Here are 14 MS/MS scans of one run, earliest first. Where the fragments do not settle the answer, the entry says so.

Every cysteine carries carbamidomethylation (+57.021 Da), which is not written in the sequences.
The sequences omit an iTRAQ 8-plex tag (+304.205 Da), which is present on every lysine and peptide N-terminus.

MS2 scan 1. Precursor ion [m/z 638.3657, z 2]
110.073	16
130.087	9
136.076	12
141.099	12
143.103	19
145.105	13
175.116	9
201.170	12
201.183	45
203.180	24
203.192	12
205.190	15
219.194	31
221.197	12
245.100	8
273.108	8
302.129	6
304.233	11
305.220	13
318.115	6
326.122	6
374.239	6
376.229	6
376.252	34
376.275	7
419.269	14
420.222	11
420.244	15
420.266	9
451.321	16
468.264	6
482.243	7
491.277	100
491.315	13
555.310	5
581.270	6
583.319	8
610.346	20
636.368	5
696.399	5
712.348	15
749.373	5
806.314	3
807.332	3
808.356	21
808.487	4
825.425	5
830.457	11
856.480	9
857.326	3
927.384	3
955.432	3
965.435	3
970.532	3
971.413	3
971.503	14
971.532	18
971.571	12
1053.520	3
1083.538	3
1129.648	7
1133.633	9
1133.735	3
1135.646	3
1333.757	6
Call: no reliable match

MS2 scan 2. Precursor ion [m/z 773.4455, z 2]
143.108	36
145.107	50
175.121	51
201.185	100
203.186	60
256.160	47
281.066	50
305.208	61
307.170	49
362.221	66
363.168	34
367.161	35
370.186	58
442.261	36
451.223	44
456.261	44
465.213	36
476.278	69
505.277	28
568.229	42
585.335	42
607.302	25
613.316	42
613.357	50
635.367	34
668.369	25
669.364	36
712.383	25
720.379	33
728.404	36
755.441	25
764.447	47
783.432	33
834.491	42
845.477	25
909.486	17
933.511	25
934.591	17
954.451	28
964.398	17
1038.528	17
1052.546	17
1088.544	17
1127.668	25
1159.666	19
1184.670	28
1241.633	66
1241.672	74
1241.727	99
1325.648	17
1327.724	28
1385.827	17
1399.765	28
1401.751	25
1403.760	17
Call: GGGHVAQIYAIR, leaning, 80%; else something else, doubtful, 20%
Assignments: b10-NH3 = 1241.672, b3 = 476.278, y1 = 175.121, p-H2O(2+) = 764.447, b7(2+) = 456.261, y7 = 834.491, b9-H2O(2+) = 585.335, b6 = 783.432, y4-NH3 = 505.277, y11 = 1184.670

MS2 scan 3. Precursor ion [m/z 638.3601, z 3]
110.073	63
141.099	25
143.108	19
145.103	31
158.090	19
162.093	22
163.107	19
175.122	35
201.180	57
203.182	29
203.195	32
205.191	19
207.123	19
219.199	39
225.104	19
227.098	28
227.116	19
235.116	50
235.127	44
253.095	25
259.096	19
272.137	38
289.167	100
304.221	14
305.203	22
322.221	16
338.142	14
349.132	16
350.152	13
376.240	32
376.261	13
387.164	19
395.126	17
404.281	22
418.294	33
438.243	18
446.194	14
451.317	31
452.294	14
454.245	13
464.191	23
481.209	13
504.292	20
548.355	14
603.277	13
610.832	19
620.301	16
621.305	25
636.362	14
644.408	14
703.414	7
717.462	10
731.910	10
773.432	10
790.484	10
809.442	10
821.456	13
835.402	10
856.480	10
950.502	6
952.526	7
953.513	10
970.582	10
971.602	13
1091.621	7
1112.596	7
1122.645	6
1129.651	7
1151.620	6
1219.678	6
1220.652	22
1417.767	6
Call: unassigned

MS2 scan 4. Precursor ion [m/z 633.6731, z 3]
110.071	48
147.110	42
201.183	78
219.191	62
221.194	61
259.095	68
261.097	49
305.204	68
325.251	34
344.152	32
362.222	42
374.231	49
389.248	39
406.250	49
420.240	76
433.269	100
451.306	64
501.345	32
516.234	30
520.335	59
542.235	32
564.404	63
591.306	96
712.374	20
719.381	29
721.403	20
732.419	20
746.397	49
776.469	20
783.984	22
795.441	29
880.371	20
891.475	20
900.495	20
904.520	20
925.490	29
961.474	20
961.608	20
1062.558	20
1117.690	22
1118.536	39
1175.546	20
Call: unknown

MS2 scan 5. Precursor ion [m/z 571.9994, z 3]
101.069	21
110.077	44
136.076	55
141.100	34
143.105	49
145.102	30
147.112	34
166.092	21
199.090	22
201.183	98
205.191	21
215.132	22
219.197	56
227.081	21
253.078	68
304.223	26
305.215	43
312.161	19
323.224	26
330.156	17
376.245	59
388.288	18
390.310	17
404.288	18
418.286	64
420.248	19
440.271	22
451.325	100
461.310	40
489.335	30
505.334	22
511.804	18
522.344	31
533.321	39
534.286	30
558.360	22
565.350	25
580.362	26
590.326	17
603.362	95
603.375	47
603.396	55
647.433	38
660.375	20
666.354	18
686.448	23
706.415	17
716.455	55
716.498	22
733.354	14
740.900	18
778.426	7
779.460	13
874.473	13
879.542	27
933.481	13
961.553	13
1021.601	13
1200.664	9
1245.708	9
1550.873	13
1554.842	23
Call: LANIYAAQNK, leaning, 75%; else something else, doubtful, 25%
Assignments: y1 = 451.325, b4 = 716.455, immonium Y = 136.076, b3 = 603.375, tag ion = 305.215, b2 = 489.335, b5 = 879.542, y2 = 565.350, b7 = 1021.601, b9-H2O = 1245.708

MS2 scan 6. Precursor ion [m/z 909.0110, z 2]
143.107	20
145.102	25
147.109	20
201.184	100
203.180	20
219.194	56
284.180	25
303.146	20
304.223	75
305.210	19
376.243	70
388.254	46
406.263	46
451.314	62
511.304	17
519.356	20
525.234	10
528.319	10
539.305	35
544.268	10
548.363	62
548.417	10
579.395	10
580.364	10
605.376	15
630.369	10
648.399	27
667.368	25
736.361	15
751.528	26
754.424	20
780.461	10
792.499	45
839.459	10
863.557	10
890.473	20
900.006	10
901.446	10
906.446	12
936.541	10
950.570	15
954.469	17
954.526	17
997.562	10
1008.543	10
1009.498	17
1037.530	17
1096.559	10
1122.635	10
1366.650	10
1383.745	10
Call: AYQSLSAPFPK, fairly confident, 90%
Mods: only the fixed ones
Chemical formula: C71[13C]14H133N19[15N]2O22
Precursor mass error: -14.8 ppm
Cleavages seen: 8 of 10
Assignments: b1 = 376.243, y1 = 451.314, y2 = 548.363, y4 = 792.499, b2 = 539.305, b3 = 667.368, tag ion = 305.210, a2 = 511.304, b6 = 954.526, y6 = 950.570, p-H2O(2+) = 900.006, b7-NH3 = 1008.543

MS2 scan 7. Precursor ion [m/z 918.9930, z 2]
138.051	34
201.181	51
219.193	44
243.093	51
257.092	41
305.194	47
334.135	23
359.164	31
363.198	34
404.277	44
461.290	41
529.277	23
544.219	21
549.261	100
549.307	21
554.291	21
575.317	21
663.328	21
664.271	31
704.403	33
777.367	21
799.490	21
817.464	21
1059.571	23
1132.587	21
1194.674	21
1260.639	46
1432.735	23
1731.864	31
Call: none found

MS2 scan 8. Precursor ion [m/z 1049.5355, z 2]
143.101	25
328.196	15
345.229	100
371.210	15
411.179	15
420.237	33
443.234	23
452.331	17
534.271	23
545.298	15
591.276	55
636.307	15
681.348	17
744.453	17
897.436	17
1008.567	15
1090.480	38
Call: unassigned

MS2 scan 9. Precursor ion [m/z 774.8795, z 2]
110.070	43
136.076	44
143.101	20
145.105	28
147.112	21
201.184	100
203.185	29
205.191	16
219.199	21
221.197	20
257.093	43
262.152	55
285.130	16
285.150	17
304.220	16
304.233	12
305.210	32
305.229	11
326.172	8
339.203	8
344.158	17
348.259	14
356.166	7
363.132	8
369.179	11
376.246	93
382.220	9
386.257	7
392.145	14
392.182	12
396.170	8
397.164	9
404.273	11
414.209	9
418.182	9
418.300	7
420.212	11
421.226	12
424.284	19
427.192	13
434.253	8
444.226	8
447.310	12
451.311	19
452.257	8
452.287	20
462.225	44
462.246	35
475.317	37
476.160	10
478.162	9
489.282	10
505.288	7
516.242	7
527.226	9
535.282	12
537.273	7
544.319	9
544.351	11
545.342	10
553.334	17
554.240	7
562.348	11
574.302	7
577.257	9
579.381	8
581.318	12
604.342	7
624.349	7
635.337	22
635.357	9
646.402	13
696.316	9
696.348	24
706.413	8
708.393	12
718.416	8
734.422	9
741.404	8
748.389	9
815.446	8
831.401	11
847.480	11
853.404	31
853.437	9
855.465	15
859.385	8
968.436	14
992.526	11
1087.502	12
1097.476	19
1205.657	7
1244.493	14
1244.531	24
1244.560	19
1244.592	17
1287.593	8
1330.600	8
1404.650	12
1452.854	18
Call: unassigned

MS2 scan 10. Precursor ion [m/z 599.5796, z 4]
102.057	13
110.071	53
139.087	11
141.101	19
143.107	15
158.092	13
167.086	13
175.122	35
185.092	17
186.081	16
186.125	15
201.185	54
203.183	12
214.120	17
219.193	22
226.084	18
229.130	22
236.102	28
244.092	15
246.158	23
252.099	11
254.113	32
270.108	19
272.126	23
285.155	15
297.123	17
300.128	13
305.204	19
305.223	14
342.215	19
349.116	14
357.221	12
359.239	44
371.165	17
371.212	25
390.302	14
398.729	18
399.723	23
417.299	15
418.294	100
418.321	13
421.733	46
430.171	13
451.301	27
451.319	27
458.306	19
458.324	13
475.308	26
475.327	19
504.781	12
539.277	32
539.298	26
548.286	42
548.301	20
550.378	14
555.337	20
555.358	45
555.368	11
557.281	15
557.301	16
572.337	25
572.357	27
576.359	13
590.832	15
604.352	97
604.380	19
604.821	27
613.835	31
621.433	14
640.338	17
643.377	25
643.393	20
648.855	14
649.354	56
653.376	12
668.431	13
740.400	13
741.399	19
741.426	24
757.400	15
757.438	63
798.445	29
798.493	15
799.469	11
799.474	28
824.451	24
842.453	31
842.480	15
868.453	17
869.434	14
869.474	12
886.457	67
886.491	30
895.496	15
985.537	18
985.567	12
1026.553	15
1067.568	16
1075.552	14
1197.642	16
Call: none found

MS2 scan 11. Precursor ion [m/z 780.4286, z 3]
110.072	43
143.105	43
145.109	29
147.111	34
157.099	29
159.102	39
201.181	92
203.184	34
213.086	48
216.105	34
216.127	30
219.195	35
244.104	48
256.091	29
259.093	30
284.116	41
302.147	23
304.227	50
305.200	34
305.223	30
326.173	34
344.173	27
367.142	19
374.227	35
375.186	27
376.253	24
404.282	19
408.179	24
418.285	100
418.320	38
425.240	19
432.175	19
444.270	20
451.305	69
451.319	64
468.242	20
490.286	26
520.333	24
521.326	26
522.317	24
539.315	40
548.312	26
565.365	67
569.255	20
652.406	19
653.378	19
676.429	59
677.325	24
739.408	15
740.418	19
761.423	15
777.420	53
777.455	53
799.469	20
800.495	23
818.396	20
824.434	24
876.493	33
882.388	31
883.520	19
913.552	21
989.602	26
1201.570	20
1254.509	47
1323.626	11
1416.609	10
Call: none found

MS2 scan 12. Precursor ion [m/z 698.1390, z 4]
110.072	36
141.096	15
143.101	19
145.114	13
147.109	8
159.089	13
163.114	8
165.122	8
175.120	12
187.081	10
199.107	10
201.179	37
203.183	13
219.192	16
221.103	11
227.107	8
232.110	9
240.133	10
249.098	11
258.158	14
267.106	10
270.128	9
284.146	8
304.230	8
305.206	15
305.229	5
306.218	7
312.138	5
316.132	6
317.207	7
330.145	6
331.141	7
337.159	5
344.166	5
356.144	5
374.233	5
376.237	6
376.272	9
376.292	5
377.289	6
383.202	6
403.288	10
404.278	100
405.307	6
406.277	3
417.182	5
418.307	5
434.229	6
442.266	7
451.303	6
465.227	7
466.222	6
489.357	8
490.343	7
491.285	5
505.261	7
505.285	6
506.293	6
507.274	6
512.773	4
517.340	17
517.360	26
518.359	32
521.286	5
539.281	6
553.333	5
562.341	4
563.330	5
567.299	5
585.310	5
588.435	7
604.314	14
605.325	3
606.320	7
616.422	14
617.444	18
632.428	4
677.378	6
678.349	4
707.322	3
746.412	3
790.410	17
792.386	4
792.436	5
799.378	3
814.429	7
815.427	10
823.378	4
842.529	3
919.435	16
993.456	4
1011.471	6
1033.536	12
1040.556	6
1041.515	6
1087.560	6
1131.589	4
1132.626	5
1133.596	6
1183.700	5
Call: unassigned

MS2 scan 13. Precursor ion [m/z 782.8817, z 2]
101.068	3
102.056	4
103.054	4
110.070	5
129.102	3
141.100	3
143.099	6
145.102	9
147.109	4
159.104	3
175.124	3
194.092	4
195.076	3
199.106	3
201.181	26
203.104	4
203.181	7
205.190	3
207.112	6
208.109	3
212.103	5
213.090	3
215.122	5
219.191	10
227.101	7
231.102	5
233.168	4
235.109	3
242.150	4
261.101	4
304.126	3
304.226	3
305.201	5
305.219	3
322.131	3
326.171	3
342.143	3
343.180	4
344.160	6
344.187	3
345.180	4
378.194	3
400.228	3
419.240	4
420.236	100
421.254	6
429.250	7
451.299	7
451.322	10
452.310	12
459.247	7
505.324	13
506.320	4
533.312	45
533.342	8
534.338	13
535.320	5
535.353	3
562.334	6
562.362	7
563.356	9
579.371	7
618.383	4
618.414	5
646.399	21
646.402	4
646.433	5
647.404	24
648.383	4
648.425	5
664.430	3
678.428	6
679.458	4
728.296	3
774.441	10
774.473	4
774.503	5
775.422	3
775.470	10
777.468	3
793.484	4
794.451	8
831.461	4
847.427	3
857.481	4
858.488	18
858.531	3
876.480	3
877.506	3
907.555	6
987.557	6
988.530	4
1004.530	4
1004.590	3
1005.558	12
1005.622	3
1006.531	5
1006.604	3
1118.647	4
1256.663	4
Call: not identified

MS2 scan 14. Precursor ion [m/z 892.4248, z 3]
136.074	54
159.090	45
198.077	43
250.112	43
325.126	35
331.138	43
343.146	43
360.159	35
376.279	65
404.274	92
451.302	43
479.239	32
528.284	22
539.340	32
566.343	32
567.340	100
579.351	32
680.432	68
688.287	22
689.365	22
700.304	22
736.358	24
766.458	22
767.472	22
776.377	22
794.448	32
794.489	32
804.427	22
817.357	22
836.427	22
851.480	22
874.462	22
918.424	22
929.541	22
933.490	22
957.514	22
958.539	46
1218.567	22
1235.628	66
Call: no reliable match

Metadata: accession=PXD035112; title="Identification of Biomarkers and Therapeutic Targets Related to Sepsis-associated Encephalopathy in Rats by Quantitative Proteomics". The sample originates from Rattus norvegicus. The study looks for brain proteins altered in sepsis-associated encephalopathy in a rat model. Rats got cecal ligation and puncture (CLP) or sham surgery, whole brains were taken 24 h later, and pooled brain lysates from both groups were compared by isobaric-labelled quantitative proteomics. Experimental condition: strain: Sprague-Dawley; material: whole brain tissue; time: 24 h after surgery; mixed groups: cecal ligation and puncture sepsis and sham surgery. Proteins were digested with trypsin. Instrument used: TripleTOF 5600.